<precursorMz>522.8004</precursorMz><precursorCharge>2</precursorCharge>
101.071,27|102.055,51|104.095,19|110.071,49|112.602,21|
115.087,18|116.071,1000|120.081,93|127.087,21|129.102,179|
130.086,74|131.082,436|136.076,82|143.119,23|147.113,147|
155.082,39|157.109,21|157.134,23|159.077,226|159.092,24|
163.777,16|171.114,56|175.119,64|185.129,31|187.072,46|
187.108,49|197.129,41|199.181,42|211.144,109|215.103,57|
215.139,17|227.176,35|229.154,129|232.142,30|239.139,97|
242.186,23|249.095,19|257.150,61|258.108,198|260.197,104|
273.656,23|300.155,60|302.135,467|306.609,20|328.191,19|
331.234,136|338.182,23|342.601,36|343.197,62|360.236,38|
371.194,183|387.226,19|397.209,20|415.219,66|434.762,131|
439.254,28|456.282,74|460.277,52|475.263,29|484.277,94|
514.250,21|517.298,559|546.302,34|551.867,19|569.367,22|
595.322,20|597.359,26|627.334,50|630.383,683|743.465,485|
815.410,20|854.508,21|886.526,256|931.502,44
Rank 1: SAE(+14.02)LIGEAIK - 90%
Modifications: methylation on E3; Matched intensity: 68%; Bond coverage: 8 of 9; From protein: Prohibitin-2 (PHB2, P50085); Position in protein: 251-260; Measured neutral mass: 1043.586 Da; Stretches of unproven order: S1-A2
What each peak is: 102.055 is Imm-E, 129.102 is y1-H2O, 130.086 is y1-NH3, 131.082 is a2, 143.119 is internal-IG-CO, 147.113 is y1, 157.134 is internal-AI-CO, 159.077 is b2, 171.114 is internal-IG, 185.129 is internal-AI, 187.072 is internal-GE, 187.108 is internal-AE(+14.02)-CO, 199.181 is internal-LI-CO, 215.103 is internal-AE(+14.02), 227.176 is internal-LI, 229.154 is internal-E(+14.02)L-CO, 239.139 is internal-E(+14.02)L-H2O, 242.186 is y2-H2O, 257.150 is internal-E(+14.02)L, 258.108 is internal-GEA, 260.197 is y2, 300.155 is internal-IGE, 302.135 is b3, 331.234 is y3, 371.194 is internal-IGEA, 387.226 is a4, 397.209 is b4-H2O, 415.219 is b4, 434.762 is y8-H2O++, 460.277 is y4, 517.298 is y5, 630.383 is y6, 743.465 is y7, 886.526 is y8

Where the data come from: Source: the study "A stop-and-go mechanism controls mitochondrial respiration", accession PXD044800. The sample under study is from Saccharomyces cerevisiae. Recorded for this sample: material: mitochondria. The proteins had been digested by trypsin. Mass spectrometer: Orbitrap Exploris 480.